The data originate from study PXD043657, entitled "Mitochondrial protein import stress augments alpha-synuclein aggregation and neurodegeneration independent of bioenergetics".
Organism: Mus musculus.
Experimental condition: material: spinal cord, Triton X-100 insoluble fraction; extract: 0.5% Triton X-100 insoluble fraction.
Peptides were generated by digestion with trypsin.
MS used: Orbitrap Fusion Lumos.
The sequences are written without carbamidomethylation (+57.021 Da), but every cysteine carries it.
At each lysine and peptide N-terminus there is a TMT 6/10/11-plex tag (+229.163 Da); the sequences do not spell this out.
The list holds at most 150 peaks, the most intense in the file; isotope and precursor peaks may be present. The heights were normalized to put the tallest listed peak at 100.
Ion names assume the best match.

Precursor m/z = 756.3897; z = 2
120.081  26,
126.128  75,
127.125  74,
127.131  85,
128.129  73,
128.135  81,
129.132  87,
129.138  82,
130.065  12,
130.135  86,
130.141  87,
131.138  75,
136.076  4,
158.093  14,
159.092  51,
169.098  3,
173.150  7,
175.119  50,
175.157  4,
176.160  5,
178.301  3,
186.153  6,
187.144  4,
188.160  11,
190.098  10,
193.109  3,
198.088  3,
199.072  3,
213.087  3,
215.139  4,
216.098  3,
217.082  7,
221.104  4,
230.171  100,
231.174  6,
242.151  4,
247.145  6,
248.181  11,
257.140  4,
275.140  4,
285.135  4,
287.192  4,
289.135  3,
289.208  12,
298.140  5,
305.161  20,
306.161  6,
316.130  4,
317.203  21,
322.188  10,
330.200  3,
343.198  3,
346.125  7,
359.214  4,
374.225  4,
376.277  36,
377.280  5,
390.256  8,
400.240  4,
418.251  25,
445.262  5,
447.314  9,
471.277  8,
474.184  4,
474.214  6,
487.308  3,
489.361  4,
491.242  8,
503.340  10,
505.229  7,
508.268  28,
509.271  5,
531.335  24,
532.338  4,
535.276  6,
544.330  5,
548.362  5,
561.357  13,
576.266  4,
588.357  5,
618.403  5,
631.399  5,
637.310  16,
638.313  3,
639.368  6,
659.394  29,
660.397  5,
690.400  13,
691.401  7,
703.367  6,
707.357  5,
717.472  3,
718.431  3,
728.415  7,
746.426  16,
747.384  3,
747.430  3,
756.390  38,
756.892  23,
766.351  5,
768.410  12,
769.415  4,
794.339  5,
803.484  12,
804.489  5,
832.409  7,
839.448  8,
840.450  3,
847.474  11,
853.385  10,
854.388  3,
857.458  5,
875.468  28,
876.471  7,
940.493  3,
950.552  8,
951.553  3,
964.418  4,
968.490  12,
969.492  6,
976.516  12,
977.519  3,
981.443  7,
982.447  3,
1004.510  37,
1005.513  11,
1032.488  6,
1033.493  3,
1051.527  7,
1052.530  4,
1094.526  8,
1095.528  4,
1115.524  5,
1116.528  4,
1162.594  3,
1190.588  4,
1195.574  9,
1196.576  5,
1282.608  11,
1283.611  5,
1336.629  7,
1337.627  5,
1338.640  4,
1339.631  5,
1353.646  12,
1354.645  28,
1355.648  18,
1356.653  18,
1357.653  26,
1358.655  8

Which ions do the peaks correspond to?
230.171	tag ion
129.132	tag reporter
130.141	tag reporter
130.135	tag reporter
127.131	tag reporter
129.138	tag reporter
128.135	tag reporter
131.138	tag reporter
126.128	tag reporter
127.125	tag reporter
128.129	tag reporter
159.092	imm(W)
175.119	y1
756.390	parent++
1004.510	b7
659.394	b4
508.268	y3
875.468	b6
120.081	imm(F)
418.251	b2
531.335	b3
756.892	parent++ iso1
317.203	b1
305.161	y2-NH3
637.310	y4
746.426	b5
158.093	y1-NH3
976.516	a7
289.208	a1
847.474	a6
1005.513	b7 iso1
853.385	y6
503.340	a3
322.188	y2
1195.574	y9
1094.526	y8
390.256	a2
491.242	y3-NH3
876.471	b6 iso1
728.415	b5-H2O
346.125	int SEE
981.443	y7
217.082	int SE
231.174	tag ion iso1
631.399	a4
1196.576	y9 iso1
857.458	b6-H2O
766.351	y5
509.271	y3 iso1
660.397	b4 iso1
964.418	y7-NH3
187.144	int TL-CO
400.240	b2-H2O
242.151	int LQ
215.139	int TL
474.184	int QSEE
1190.588	b8
1095.528	y8 iso1
316.130	int EW
532.338	b3 iso1
718.431	a5
198.088	int QS-H2O
977.519	a7 iso1
1162.594	a8
982.447	y7 iso1
199.072	int SE-H2O
638.313	y4 iso1
854.388	y6 iso1
216.098	int QS
343.198	int TLQ
747.384	parent-H2O++
747.430	b5 iso1

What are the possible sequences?
STLQSEEWFR
Chance of being right: 99%
Other possibilities: n/a